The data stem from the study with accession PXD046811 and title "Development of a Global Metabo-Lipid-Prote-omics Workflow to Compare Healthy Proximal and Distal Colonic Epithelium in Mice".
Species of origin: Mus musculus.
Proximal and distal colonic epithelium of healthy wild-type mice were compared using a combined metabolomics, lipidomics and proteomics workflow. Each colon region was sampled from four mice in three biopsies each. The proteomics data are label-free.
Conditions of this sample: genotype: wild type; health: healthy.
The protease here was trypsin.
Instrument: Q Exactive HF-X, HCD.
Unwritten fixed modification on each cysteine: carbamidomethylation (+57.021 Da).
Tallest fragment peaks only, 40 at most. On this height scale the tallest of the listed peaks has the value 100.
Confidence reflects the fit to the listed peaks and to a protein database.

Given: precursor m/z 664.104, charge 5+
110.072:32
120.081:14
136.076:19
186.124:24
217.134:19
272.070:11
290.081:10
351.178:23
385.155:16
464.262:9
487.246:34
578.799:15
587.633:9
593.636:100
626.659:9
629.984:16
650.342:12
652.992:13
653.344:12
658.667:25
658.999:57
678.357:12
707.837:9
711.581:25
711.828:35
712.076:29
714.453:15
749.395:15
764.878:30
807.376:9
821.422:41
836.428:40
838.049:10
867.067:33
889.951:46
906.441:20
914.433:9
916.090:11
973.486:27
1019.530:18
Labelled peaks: 838.049: y(21) 3+, 867.067: y(22) 3+ +S, 916.090: y(23) 3+ +F, 290.081: b(2) +EC, 272.070: b(2)-H2O, 385.155: b(3)-H2O, 110.072: imm(H), 120.081: imm(F)
Match: ECLAPFSGGSFFEHEGRPLCENHFHAQR, 60%
Precursor neutral mass: 3315.484 Da
Probable co-eluting peptide: NVHINDNVLHSAFEVGAR [z=3] - 351.178: b(3), 464.262: b(4), 678.357: y(6), 749.395: y(7), 807.376: b(7), 836.428: y(8), 906.441: b(8), 973.486: y(9), 1019.530: b(9)